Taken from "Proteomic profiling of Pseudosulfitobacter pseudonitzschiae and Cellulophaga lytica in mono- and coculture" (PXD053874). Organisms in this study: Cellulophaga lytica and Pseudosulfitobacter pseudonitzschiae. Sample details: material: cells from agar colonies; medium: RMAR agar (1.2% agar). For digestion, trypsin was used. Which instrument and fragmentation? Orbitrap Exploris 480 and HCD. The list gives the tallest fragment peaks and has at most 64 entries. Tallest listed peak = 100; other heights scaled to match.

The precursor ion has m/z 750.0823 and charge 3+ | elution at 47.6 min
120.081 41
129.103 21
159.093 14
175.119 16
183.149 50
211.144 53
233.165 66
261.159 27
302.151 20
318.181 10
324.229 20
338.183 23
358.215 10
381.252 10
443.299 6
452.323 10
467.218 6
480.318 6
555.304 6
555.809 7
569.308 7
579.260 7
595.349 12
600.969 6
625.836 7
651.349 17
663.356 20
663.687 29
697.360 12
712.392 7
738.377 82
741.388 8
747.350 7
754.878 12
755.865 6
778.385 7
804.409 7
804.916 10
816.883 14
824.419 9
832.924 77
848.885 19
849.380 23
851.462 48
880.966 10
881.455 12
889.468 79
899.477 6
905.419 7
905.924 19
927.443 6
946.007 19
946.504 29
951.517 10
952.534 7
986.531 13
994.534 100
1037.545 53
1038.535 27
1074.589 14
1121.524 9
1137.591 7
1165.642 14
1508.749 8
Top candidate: IFPLLGVDNNKWISALEYR
Estimated confidence: 0.90
Modifications: none
Bonds covered: 15 of 18
Source protein: Cytochrome c assembly protein (Celly_3147, F0RE09)
Identified fragments: y17^2 994.53, y6 738.38, y15^2 889.47, y14^2 832.92, a2 233.17, y8 1037.55, internal-PL 211.14, internal-PL-CO 183.15, y7 851.46, immonium F 120.08, y16^2 13C 946.50, y17^3 13C 663.69, b2 261.16, y2 338.18, internal-PLL 324.23, y17^3 663.36, y16^2 946.01, y5 651.35, y1 175.12, immonium W 159.09, y9 1165.64, y12^2 754.88, internal-PLLGVD 595.35, y11^2 697.36, b9-H2O 951.52, internal-PLLG 381.25, y15-NH3^2 880.97, y13^2 13C 804.92, b3 358.22, y14-NH3^2 824.42, y12 1508.75, y13^2 804.41, internal-PLLGV 480.32, y3 467.22